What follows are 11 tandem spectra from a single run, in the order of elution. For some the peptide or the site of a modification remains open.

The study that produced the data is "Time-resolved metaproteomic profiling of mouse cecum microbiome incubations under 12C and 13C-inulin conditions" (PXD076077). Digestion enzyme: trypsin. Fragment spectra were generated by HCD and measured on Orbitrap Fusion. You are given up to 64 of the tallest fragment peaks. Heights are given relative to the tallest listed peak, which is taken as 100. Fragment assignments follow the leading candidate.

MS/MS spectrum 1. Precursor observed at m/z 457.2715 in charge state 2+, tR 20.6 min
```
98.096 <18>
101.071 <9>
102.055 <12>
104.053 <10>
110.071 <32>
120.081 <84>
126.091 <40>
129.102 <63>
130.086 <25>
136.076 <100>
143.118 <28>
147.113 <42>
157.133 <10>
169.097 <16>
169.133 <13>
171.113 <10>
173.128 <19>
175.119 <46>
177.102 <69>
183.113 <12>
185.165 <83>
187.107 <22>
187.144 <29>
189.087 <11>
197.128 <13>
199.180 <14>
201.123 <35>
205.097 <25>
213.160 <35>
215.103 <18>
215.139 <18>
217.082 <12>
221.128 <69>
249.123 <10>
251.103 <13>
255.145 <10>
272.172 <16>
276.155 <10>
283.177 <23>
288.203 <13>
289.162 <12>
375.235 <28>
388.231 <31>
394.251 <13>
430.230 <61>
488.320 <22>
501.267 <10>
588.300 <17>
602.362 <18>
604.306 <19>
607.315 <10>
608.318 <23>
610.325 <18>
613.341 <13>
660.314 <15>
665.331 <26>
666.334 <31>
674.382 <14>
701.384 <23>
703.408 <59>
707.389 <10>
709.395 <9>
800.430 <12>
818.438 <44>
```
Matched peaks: y2 276.155, y4 430.230, y5 501.267, y6 588.300, y7 701.384, b2 213.160, b8-NH3²⁺ 375.235, a2 185.165, imm E 102.055
Sequence: LVISAPGKE
ID confidence: 80%
Neutral mass: 912.528 Da

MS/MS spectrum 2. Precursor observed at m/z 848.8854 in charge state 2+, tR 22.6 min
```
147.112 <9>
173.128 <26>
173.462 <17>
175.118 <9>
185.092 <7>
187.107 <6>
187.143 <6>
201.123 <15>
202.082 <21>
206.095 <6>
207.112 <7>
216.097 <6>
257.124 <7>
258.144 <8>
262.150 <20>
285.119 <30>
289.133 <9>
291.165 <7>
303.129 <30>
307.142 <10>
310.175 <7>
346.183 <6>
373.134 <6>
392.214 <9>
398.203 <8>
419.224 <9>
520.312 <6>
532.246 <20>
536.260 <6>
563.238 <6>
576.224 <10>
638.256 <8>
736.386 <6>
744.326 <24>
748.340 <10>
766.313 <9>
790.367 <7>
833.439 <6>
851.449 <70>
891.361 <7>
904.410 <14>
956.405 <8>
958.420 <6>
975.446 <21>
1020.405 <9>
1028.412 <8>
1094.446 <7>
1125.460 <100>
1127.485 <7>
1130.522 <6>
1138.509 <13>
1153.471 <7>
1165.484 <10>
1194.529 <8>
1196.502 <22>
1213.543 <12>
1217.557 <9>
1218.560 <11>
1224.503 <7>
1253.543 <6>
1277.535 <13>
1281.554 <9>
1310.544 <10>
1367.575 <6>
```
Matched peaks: nothing assigned
Sequence: none found
Neutral mass: 1695.756 Da

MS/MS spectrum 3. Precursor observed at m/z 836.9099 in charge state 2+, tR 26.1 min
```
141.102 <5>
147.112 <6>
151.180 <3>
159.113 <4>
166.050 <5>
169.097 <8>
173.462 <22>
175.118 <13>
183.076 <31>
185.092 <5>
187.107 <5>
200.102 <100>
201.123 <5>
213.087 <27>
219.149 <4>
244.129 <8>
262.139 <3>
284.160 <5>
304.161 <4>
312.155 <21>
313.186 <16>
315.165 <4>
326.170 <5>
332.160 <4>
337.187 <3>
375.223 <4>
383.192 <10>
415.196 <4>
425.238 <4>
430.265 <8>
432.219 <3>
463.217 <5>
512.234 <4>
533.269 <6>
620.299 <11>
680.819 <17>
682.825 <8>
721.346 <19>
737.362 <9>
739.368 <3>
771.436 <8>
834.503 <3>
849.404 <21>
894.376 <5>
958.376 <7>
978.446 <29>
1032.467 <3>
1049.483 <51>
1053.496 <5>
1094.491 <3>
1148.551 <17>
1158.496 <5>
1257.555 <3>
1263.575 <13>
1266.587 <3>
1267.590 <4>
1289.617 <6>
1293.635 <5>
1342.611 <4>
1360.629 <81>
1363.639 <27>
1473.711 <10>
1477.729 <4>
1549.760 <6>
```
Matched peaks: y1 175.118, y2 304.161, y3 432.219, y4 533.269, y5 620.299, y6 721.346, y7 849.404, y8 978.446, y9 1049.483, y10 1148.551, y11 1263.575, y12 1360.629, y12²⁺ 680.819, y13 1473.711, y13²⁺ 737.362, b2 200.102, b3 313.186, y3-NH3 415.196, y12-H2O 1342.611, b2-NH3 183.076, PD-CO internal 185.092, PD internal 213.087, PDV internal 312.155, LPD internal 326.170, PDVA internal 383.192, LPDV internal 425.238, PDVAE internal 512.234
Sequence: AQLPDVAEQTSTQER
ID confidence: 99%
Explained intensity: 71%
Backbone bonds with an ion: 13 of 14
Neutral mass: 1671.805 Da

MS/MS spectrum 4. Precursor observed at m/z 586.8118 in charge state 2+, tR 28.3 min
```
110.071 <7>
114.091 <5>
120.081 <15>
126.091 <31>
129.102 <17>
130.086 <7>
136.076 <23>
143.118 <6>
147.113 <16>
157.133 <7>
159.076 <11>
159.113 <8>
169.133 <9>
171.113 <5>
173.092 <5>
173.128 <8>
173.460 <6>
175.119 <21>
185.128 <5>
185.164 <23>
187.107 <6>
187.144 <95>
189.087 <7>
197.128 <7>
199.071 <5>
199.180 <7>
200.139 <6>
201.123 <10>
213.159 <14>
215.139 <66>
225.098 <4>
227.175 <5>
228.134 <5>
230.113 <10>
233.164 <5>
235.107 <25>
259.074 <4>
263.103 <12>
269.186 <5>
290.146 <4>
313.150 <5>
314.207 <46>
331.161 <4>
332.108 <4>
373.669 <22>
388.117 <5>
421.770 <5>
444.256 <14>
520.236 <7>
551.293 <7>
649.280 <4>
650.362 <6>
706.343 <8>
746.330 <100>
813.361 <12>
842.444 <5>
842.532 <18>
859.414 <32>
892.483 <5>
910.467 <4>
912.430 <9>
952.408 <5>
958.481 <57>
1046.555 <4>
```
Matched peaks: y1 175.119, y2 290.146, y4 520.236, y5 649.280, y6 746.330, y6²⁺ 373.669, y7 859.414, y8 958.481, b2 215.139, b3 314.207, b2-H2O 197.128, a2 187.144, IV-CO internal 185.164, IV internal 213.159
Sequence: TIVLPETEDR
ID confidence: 98%
Explained intensity: 54%
Backbone bonds with an ion: 7 of 9
Neutral mass: 1171.609 Da

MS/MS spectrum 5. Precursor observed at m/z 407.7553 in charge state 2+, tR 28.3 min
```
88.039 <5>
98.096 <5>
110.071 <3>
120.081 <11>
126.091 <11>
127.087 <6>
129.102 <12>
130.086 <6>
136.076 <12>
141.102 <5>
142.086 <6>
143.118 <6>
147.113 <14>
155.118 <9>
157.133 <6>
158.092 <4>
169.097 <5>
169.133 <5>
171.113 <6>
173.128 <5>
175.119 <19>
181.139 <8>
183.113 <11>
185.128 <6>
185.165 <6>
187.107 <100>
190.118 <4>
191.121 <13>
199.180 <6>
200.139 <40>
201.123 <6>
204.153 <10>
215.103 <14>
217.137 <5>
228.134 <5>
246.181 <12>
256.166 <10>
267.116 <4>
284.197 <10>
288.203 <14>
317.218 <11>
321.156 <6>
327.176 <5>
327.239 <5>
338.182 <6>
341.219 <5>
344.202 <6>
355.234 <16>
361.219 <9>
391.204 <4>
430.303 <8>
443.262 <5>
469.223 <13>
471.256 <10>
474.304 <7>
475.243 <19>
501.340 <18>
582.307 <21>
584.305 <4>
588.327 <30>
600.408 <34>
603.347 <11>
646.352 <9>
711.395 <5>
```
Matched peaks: y1 147.113, y2 246.181, y3 317.218, y4 430.303, y5 501.340, y6 600.408, b2 215.103, y1-H2O 129.102, y1-NH3 130.086, a1 88.039, a2 187.107, ALA internal 256.166, VAL internal 284.197, VALA internal 355.234
Sequence: DVVALAVK
ID confidence: 90%
Explained intensity: 38%
Backbone bonds with an ion: 6 of 7
Neutral mass: 813.496 Da

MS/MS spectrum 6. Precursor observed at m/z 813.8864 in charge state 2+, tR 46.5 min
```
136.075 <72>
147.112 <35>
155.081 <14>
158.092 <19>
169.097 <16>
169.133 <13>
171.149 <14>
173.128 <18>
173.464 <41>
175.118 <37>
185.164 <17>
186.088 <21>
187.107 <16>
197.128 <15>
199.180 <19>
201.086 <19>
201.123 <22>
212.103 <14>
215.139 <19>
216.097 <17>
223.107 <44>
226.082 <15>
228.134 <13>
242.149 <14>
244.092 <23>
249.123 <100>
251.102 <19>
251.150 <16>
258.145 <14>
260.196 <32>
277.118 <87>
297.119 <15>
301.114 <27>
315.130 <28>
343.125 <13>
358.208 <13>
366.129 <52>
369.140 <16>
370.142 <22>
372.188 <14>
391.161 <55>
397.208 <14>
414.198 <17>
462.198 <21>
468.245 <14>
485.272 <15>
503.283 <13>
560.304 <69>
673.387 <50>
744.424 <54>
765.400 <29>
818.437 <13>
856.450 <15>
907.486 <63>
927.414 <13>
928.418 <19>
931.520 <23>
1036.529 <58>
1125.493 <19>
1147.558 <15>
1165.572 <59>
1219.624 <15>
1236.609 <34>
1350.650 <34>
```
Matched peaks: nothing assigned
Sequence: unassigned
Neutral mass: 1625.758 Da

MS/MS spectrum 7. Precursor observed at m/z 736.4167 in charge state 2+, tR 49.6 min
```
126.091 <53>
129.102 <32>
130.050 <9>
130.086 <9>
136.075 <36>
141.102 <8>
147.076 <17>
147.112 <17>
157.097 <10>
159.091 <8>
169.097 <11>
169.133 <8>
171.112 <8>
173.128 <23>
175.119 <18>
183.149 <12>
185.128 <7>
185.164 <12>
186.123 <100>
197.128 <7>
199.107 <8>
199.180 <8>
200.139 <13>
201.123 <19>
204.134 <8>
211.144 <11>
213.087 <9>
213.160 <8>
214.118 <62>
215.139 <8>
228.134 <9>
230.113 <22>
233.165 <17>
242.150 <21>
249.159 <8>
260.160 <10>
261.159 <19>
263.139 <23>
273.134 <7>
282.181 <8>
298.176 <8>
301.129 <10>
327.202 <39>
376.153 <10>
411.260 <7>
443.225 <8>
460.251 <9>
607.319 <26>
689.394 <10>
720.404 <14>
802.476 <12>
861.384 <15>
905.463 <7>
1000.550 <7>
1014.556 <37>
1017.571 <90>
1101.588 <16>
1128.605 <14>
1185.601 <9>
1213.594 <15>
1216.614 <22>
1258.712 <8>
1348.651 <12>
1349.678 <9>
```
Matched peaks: nothing assigned
Sequence: no peptide assigned
Neutral mass: 1470.819 Da

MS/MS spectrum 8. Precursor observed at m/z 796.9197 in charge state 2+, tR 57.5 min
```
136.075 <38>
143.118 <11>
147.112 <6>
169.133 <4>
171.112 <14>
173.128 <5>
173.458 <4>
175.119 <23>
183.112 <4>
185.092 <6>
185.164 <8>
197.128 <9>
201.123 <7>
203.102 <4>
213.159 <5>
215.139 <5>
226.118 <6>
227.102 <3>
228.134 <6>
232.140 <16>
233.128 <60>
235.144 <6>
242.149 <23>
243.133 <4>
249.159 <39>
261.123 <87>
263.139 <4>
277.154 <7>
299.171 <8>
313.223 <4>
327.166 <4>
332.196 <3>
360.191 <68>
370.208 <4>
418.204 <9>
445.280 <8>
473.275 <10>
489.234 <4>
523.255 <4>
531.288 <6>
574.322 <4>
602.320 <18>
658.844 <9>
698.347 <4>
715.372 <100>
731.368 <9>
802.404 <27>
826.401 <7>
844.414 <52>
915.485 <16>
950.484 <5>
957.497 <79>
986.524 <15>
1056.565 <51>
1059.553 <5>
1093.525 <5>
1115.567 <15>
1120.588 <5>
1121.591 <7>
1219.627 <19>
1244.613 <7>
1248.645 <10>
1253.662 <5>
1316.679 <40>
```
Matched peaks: y1 175.119, y4 418.204, y5 531.288, y7 715.372, y8 844.414, y9 957.497, y10 1056.565, y11 1219.627, y12 1316.679, y12²⁺ 658.844, b2 277.154, y7-NH3 698.347, y8-H2O 826.401, a2 249.159, LG-CO internal 143.118, LG internal 171.112, SL-CO internal 173.128, SL-H2O internal 183.112, PS internal 185.092, VI-CO internal 185.164, SL internal 201.123, VI internal 213.159, IE-CO internal 215.139, EP internal 227.102, PY-CO internal 233.128, YV-CO internal 235.144, LGA internal 242.149, IE internal 243.133, PY internal 261.123, YV internal 263.139, PYV internal 360.191, IPYV internal 473.275, PYVIE internal 602.320, imm Y 136.075
Sequence: YIPYVIEPSLGADR
ID confidence: 99%
Explained intensity: 78%
Backbone bonds with an ion: 9 of 13
Neutral mass: 1591.825 Da

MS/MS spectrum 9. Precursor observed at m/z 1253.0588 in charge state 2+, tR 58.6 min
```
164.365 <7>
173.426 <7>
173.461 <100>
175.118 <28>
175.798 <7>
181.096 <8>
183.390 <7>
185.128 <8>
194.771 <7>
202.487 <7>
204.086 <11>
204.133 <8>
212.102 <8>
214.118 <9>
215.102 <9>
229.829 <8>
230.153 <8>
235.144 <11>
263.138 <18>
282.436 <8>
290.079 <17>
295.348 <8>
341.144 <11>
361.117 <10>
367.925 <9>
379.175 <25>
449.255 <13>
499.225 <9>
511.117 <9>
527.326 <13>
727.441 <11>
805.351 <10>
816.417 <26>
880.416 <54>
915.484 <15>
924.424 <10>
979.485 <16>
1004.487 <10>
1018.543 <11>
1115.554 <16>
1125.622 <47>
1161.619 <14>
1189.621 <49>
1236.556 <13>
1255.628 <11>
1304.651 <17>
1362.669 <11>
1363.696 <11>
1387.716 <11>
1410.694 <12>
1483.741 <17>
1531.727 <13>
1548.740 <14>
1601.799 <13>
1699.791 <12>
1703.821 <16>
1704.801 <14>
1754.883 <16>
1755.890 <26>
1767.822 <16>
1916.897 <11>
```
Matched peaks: nothing assigned
Sequence: unassigned
Neutral mass: 2504.103 Da

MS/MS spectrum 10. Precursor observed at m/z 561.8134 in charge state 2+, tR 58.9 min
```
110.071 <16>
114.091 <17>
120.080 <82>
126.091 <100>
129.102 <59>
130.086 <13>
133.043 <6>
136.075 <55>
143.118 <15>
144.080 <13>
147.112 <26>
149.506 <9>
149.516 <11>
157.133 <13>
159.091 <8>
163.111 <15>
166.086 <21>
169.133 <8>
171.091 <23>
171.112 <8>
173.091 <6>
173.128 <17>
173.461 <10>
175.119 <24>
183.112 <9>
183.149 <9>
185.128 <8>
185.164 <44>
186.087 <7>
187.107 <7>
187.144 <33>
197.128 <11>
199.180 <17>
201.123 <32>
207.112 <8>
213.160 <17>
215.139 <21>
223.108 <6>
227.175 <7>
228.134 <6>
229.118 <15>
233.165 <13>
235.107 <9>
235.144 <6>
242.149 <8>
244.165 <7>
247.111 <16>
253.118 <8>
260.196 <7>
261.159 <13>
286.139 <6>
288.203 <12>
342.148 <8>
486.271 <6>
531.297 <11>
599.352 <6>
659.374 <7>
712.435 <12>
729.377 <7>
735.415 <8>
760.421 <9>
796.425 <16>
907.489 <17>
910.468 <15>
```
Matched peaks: nothing assigned
Sequence: no peptide assigned
Neutral mass: 1121.612 Da

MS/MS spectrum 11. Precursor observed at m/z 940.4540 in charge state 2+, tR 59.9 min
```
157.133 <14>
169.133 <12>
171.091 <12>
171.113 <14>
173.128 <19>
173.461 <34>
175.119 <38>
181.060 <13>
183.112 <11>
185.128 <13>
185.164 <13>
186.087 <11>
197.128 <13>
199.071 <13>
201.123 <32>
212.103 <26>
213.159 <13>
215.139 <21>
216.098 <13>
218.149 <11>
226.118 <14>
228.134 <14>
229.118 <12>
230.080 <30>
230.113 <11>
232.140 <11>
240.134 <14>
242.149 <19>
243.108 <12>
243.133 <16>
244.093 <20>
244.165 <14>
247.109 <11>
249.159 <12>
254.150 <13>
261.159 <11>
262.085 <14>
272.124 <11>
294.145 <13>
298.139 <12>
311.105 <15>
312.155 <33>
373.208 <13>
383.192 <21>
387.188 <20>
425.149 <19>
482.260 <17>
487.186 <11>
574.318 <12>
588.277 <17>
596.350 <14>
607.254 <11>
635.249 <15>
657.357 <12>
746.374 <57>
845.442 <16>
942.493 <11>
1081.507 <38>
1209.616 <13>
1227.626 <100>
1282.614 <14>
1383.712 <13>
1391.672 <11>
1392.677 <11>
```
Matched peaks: nothing assigned
Sequence: no reliable match
Neutral mass: 1878.893 Da